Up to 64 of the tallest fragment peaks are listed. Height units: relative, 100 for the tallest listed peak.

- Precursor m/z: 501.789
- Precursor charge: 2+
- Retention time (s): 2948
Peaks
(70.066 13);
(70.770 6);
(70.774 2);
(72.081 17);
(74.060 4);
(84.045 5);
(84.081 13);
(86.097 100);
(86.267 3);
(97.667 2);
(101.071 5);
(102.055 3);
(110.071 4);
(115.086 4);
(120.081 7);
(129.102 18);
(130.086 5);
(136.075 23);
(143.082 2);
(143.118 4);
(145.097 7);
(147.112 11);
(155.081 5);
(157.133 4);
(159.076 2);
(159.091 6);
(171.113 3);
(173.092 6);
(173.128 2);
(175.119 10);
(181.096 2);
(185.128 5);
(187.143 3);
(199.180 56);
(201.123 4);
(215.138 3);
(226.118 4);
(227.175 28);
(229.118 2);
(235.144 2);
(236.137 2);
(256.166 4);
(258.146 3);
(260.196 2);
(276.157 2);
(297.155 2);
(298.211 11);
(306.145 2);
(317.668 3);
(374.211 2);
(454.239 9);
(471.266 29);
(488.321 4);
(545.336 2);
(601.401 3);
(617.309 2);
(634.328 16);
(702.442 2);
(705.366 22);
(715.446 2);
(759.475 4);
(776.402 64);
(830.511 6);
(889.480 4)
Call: LLAAYPQAR
Probability: 99%
Modifications: none
Chemical formula: C46H75N13O12
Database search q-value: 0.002
Neutral mass: 1001.563 Da
Explained peaks: 70.066: Imm-P, 84.045: Imm-Q-NH3, 86.097: Imm-L/I, 101.071: Imm-Q, 115.086: internal AA-CO, 136.075: Imm-Y, 143.082: internal AA, 157.133: internal LA-CO, 175.119: y1, 185.128: internal LA, 199.180: a2, 226.118: internal PQ, 227.175: b2, 236.137: y4²⁺, 256.166: internal LAA, 297.155: internal PQA, 298.211: b3, 306.145: internal AAY, 317.668: y5²⁺, 374.211: y3, 454.239: y4-NH3, 471.266: y4, 634.328: y5, 705.366: y6, 776.402: y7, 889.480: y8

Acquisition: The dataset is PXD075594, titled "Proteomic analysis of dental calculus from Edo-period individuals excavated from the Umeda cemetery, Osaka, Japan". The proteins underwent trypsin digestion. Precursors were fragmented using HCD; instrument: Q Exactive Plus.